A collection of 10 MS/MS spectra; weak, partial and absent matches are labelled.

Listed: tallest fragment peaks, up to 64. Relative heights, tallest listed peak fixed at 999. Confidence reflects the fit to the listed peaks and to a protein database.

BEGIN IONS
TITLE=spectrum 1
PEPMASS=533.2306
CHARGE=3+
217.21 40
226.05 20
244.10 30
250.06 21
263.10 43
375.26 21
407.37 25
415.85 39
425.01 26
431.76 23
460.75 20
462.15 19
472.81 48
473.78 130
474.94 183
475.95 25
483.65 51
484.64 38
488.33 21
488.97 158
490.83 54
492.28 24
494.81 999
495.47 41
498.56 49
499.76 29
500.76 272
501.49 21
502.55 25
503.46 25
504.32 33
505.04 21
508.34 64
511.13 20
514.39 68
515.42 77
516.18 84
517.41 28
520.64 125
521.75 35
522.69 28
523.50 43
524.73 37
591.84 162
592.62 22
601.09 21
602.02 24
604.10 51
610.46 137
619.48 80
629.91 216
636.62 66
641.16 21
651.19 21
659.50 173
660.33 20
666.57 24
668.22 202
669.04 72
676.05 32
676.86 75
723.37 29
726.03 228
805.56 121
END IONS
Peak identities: 263.10 b2; 375.26 y3; 500.76 precursor-H3PO4+++; 668.22 y11++; 723.37 y6; 726.03 y12++
Top hit: FDEKSS[+79.9663]TGQYLDK - about even; FDEKS[+79.9663]STGQYLDK - less likely; FDEKSST[+79.9663]GQYLDK - less likely
Neutral mass: 1596.670 Da

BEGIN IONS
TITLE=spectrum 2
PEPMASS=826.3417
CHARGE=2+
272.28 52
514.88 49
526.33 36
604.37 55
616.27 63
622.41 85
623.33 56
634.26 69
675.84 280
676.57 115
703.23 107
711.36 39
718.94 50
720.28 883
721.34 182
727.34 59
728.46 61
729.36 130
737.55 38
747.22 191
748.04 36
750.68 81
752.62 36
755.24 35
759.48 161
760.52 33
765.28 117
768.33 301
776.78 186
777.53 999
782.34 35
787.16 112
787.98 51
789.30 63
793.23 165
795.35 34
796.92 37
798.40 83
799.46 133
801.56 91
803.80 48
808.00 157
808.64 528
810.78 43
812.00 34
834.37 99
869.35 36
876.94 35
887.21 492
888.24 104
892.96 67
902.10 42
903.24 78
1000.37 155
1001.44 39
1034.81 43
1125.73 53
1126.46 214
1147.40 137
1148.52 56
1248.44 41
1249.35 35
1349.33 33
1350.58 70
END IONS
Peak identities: 272.28 y2; 622.41 y6-H3PO4; 634.26 b7-H2O; 703.23 y6-NH3; 718.94 y12++; 720.28 y6; 721.34 y6 iso1; 765.28 b8; 777.53 precursor-H3PO4++; 789.30 y7-H3PO4; 834.37 b9-H3PO4; 869.35 y7-H2O; 887.21 y7; 888.24 y7 iso1; 1000.37 y8; 1126.46 b11; 1147.40 y9; 1148.52 y9 iso1; 1248.44 y10; 1249.35 y10 iso1
Top hit: AGSSTTFLS[+79.9663]PPSS[+79.9663]PR - more likely than not; AGSSTTFLS[+79.9663]PPS[+79.9663]SPR - less likely
Neutral mass: 1650.669 Da

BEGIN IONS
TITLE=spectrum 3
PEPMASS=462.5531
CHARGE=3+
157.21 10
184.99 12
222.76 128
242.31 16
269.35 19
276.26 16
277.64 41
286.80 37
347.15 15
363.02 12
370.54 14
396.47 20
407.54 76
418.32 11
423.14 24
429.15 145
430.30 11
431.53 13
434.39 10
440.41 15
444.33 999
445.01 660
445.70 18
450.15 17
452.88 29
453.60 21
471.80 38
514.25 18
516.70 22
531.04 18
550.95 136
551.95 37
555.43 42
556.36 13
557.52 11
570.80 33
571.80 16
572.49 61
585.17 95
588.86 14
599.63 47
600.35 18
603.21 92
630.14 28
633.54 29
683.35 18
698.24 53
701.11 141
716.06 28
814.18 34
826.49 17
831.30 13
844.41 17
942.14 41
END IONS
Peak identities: 222.76 y4++; 286.80 y5++; 407.54 b7++; 444.33 y4; 516.70 y9++; 550.95 y10-H3PO4++; 603.21 b6-H3PO4; 630.14 b5; 701.11 b6; 814.18 b7; 942.14 b8
Top hit: VSS[+79.9663]FEALQPATR - highly likely; VS[+79.9663]SFEALQPATR - less likely
PTMs: phosphorylation on S3 | Elemental formula: C57H93N16O22P | Neutral mass: 1384.637 Da

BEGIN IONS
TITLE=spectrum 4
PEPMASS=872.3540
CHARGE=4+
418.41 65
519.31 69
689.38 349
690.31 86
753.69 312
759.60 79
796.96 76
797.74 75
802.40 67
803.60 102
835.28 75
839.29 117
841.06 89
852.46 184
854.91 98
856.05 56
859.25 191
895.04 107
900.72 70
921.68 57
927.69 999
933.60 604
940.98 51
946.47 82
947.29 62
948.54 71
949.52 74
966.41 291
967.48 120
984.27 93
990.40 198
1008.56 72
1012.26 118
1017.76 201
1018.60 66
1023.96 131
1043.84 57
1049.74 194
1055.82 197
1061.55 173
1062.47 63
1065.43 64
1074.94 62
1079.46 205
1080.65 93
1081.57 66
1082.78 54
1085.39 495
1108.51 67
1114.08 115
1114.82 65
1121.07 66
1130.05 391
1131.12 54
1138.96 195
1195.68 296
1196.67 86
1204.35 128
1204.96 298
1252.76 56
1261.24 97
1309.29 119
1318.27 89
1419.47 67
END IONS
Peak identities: 519.31 y5; 689.38 y7; 690.31 y7 iso1; 796.96 b15-H3PO4++; 803.60 b21+++; 841.06 b22+++; 852.46 y8; 927.69 y17++; 933.60 b24+++; 948.54 y9-H2O; 949.52 y9-NH3; 966.41 y9; 967.48 y9 iso1; 1017.76 b18++ or b27-H2O+++; 1023.96 b27+++; 1061.55 y10-H2O or b28+++; 1065.43 b19-H2O++; 1079.46 y10; 1080.65 y10 iso1; 1085.39 b29+++; 1130.05 b20-H2O++; 1138.96 b20++; 1204.35 b21++; 1261.24 b22++ or a10; 1318.27 b23++
Top hit: EIS[+79.9663]HDSS[+79.9663]DEEDGDGGKNTNEMLNYGLTIASK - less likely; EIS[+79.9663]HDS[+79.9663]SDEEDGDGGKNTNEMLNYGLTIASK - less likely; EISHDS[+79.9663]S[+79.9663]DEEDGDGGKNTNEMLNYGLTIASK - less likely; EIS[+79.9663]HDSSDEEDGDGGKNT[+79.9663]NEMLNYGLTIASK - less likely
Neutral mass: 3485.387 Da

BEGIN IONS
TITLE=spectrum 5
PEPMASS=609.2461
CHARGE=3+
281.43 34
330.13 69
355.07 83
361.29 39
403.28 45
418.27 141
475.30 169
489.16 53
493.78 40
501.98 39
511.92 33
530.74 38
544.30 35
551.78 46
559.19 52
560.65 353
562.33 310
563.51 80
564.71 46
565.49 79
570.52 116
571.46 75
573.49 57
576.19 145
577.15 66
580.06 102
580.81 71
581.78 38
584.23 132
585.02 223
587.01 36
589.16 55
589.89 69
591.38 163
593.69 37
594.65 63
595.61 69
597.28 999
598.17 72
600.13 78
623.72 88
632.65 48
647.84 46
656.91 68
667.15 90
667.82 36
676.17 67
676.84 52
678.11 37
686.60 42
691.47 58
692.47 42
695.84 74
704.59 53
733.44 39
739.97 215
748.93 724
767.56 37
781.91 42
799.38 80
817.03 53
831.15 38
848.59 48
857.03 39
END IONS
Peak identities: 330.13 b3; 361.29 y3; 418.27 y4; 475.30 y5; 562.33 y6; 563.51 y6 iso1; 584.23 b13-H3PO4++; 623.72 b13-H2O++; 667.15 b14-H2O++; 739.97 y16-H2O++; 748.93 y16++
Top hit: [+42.0106]-ADTPSS[+79.9663]PAGDGGESGGSVR - highly likely; [+42.0106]-ADTPS[+79.9663]SPAGDGGESGGSVR - less likely
PTMs: acetylation on the N-terminus and phosphorylation on S6 | Elemental formula: C68H109N22O35P | Neutral mass: 1824.716 Da

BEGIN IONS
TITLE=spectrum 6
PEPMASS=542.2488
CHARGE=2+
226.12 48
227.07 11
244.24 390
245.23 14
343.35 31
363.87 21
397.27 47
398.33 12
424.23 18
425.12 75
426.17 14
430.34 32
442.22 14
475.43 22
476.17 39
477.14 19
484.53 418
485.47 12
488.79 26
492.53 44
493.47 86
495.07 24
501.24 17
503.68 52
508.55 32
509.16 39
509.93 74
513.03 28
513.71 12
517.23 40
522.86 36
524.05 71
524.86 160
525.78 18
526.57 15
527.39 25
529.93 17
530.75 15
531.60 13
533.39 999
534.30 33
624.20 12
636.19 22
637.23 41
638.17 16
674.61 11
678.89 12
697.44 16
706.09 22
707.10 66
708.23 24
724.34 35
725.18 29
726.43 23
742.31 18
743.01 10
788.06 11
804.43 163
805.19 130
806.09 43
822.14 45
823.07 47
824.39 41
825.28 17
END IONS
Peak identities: 226.12 y2-H2O; 244.24 y2; 343.35 y3; 430.34 y4; 442.22 b4-H3PO4; 493.47 precursor-H3PO4++; 533.39 precursor-H2O++; 636.19 b5-H2O; 637.23 b5-NH3; 638.17 b5-NH3 iso1; 724.34 b6-NH3; 726.43 y7-H3PO4; 742.31 b7-H3PO4; 824.39 y7; 825.28 y7 iso1
Top hit: QMS[+79.9663]INSVPK - almost certain
PTMs: phosphorylation on S3 | Elemental formula: C42H75N12O17PS | Neutral mass: 1082.483 Da

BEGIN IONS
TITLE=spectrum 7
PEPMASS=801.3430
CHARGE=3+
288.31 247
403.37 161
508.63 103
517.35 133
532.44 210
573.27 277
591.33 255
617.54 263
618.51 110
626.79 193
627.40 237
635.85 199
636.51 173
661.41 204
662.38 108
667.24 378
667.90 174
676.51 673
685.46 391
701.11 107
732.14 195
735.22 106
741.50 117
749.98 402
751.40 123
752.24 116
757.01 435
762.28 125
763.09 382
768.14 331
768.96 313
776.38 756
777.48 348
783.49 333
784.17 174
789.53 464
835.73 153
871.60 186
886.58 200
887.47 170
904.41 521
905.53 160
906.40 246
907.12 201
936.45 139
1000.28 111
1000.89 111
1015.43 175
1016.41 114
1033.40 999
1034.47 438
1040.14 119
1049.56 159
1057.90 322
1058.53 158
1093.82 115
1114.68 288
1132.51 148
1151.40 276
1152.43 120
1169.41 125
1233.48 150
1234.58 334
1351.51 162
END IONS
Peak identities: 288.31 y2; 403.37 y3; 517.35 y8++; 532.44 y4; 573.27 b5-H2O; 591.33 b5; 617.54 y10++; 626.79 b11-H2O++; 635.85 b11++; 636.51 b12-H3PO4++; 661.41 y5; 662.38 y5 iso1; 676.51 b12-H2O++; 685.46 b12++; 701.11 b13-H3PO4++; 749.98 b13++; 776.38 y6; 777.48 y6 iso1; 871.60 b15++; 904.41 y7; 905.53 y7 iso1; 906.40 y15++; 1000.28 b17++; 1015.43 y8-H2O; 1033.40 y8; 1034.47 y8 iso1; 1057.90 b18++; 1093.82 y18++; 1114.68 b19++; 1132.51 y9; 1169.41 b10; 1233.48 y10
Top hit: ESFARPS[+79.9663]NAETVEQDEEDLR - highly likely; ES[+79.9663]FARPSNAETVEQDEEDLR - less likely
PTMs: phosphorylation on S7 | Elemental formula: C95H149N28O43P | Neutral mass: 2401.007 Da

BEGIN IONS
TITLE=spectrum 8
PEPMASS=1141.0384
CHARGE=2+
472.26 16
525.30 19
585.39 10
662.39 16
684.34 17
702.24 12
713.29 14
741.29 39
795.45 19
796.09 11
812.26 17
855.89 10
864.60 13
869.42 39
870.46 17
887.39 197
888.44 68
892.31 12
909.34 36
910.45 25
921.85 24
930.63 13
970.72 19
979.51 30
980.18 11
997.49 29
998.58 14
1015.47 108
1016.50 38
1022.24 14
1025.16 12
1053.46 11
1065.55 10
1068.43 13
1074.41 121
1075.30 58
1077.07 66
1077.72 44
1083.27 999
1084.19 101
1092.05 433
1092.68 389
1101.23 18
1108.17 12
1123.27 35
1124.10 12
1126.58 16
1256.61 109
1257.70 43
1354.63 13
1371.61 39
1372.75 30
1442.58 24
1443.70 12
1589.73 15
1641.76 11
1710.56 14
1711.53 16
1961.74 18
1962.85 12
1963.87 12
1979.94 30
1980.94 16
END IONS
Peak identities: 741.29 b7-H3PO4; 812.26 b8-H3PO4; 869.42 y8-H2O; 870.46 y8-H2O iso1; 887.39 y8; 888.44 y8 iso1; 979.51 y17++; 1015.47 y9; 1016.50 y9 iso1; 1092.05 precursor-H3PO4++; 1256.61 y11; 1257.70 y11 iso1; 1371.61 y12; 1372.75 y12 iso1; 1442.58 y13; 1443.70 y13 iso1; 1979.94 b18-H3PO4; 1980.94 b18-H3PO4 iso1
Top hit: [-17.0265]-QLVNSS[+79.9663]FADLQKPQTELDGK - more likely than not; [-17.0265]-QLVNS[+79.9663]SFADLQKPQTELDGK - less likely
Neutral mass: 2280.062 Da

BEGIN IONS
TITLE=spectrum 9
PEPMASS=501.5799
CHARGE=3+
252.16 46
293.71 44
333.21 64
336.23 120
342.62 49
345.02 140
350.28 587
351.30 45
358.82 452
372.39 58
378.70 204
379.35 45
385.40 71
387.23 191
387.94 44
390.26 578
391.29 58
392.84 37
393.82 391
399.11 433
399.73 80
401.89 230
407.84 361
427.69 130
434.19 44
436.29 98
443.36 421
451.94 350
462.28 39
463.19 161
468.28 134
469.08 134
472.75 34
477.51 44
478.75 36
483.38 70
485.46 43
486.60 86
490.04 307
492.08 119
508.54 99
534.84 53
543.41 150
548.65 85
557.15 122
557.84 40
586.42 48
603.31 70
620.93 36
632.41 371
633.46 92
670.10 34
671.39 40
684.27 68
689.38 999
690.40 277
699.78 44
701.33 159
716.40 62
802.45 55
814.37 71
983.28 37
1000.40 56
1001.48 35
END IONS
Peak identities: 333.21 y3; 336.23 y7-H2O++; 345.02 y7++; 358.82 b7-H3PO4++; 387.23 b8-H3PO4++; 390.26 y4; 391.29 y4 iso1; 401.89 y8++; 407.84 b7++; 436.29 b8++; 451.94 b9-H3PO4++; 508.54 b10-H3PO4++; 557.15 b10++; 603.31 b6-H3PO4; 632.41 y6; 633.46 y6 iso1; 684.27 b6-NH3; 689.38 y7; 690.40 y7 iso1; 701.33 b6; 716.40 b7-H3PO4; 802.45 y8; 814.37 b7; 1000.40 b9; 1001.48 b9 iso1
Top hit: S[+79.9663]KSFGNLGEIGSVK - about even; SKS[+79.9663]FGNLGEIGSVK - about even
Neutral mass: 1501.718 Da

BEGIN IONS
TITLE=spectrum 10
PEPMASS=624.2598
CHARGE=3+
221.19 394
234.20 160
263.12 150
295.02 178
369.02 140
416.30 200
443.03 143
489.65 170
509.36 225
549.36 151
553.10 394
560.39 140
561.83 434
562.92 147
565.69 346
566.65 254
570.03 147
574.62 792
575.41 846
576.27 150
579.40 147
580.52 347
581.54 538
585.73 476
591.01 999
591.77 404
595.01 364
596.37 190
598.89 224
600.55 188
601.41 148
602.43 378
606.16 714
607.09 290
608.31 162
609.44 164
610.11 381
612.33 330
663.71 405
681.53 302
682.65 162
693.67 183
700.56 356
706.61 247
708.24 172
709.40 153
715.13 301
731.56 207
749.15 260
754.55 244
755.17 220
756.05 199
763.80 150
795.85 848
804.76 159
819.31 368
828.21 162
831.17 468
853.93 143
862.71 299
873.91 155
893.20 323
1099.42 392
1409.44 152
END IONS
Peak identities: 234.20 y2; 263.12 b2; 416.30 y7++; 489.65 y8++; 509.36 y9-H2O++; 561.83 y10++; 598.89 b11-H3PO4++; 749.15 b6; 755.17 b13++; 804.76 y14++; 819.31 b14++; 831.17 y7; 862.71 b15++; 893.20 b8; 1409.44 b12
Top hit: YVEDLESGFS[+79.9663]SDVESK - more likely than not; YVEDLESGFSS[+79.9663]DVESK - less likely
Neutral mass: 1869.758 Da

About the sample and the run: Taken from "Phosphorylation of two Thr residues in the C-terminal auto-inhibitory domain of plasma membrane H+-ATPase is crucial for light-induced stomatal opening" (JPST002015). The biological material was derived from Arabidopsis thaliana. The study asks how blue light activates the plasma membrane H+-ATPase in Arabidopsis guard cells. Guard cell protoplasts pre-illuminated with red light were given a blue light pulse and sampled before and at timepoints after the pulse for phosphoproteome analysis. Site-directed mutants of AHA1 phosphosites were used to test function. Digestion of the proteins employed trypsin. Measured on LTQ Orbitrap. Fragment m/z values are accurate only to about 0.5.